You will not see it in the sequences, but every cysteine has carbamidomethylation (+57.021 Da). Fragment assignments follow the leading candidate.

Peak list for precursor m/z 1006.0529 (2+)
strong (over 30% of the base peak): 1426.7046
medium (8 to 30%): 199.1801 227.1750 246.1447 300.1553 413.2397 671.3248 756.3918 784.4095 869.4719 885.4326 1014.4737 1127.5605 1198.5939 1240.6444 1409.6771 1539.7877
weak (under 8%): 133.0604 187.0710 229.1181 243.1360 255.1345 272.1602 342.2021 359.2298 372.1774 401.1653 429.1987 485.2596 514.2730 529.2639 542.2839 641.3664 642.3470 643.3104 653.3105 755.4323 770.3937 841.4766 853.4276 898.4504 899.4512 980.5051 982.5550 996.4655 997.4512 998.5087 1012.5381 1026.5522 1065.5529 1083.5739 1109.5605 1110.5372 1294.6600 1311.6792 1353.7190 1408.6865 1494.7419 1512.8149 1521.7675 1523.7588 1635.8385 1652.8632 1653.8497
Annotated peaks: 133.0604 (y1 +N) | 246.1447 (y2 +L) | 359.2298 (y3 +I) | 187.0710 (b2 +DA) | 300.1553 (b3 +L) | 413.2397 (b4 +L) | 542.2839 (b5 +E) | 671.3248 (b6 +E) | 784.4095 (b7 +L) | 898.4504 (b8 +N) | 1026.5522 (b9 +K) | 1083.5739 (b10 +G) | 1198.5939 (b11 +D) | 1311.6792 (b12 +L) | 1426.7046 (b13 +D) | 1539.7877 (b14 +L) | 770.3937 (b14²⁺) | 1652.8632 (b15 +I) | 229.1181 (y2-NH3) | 342.2021 (y3-NH3) | 653.3105 (b6-H2O) | 1065.5529 (b10-H2O) | 1294.6600 (b12-NH3) | 1408.6865 (b13-H2O) | 1409.6771 (b13-NH3) | 1521.7675 (b14-H2O) | 1635.8385 (b15-NH3) | 272.1602 (a3) | 199.1801 (LL-CO internal) | 227.1750 (LL internal) | 243.1360 (LE internal) | 372.1774 (LEE internal) | 401.1653 (GDLD internal) | 485.2596 (LLEE internal)
Peptide matches: {"DALLEELNKGDLDLIILN": 0.99}
Theoretical neutral mass: 2010.0885 Da
Precursor error: +1.4 ppm
Cleavages seen: 16 of 17
Protein match: 2,3-bisphosphoglycerate-independent phosphoglycerate mutase (gpmI, P64269)
Location: 375-392
Stretches of unproven order: D1-A2

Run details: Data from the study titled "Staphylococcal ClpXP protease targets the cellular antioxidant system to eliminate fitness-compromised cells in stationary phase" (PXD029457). The sample under study is from Staphylococcus aureus. The study asks how Staphylococcus aureus maintains population fitness in stationary phase after growth with excess glucose, proposing that acetate-induced protein damage triggers ClpXP-dependent cell death by degrading antioxidant capacity. Proteomes of a clpP mutant and wild type were compared in stationary phase, with three biological replicates per group. The proteins underwent trypsin digestion. Acquisition instrument: Orbitrap Fusion Lumos.